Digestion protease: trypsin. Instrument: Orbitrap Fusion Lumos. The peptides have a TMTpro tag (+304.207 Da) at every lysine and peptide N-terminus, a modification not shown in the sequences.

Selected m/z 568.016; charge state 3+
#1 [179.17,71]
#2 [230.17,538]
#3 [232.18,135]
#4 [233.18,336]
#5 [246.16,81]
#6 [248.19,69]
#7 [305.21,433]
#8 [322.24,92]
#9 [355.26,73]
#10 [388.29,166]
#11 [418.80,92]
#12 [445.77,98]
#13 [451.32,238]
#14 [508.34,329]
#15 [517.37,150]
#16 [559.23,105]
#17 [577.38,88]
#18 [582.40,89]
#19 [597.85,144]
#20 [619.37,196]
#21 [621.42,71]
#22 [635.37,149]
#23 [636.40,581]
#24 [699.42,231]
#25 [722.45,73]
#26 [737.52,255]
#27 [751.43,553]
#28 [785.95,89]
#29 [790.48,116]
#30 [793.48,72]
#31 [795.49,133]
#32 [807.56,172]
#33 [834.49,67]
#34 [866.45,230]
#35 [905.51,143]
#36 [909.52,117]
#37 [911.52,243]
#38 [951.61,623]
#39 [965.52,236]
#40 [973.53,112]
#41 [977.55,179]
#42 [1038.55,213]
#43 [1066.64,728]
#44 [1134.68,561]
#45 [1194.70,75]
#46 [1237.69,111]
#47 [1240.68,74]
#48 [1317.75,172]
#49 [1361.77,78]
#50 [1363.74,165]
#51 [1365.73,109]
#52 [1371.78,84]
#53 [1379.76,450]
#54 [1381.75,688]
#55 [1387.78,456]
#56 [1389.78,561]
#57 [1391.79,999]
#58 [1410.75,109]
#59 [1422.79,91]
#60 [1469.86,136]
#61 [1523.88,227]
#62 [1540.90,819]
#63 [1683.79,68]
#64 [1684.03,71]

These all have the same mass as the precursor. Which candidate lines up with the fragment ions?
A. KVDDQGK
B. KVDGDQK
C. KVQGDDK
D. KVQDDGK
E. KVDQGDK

Selected: A, KVDDQGK.

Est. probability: 0.99
Fragment assignments: 305.21: tag ion, 418.80: b2++, 451.32: y1, 508.34: y2, 597.85: b5++, 619.37: y3-NH3, 636.40: y3, 737.52: b1, 751.43: y4, 866.45: y5, 951.61: b3, 965.52: y6, 1066.64: b4, 1194.70: b5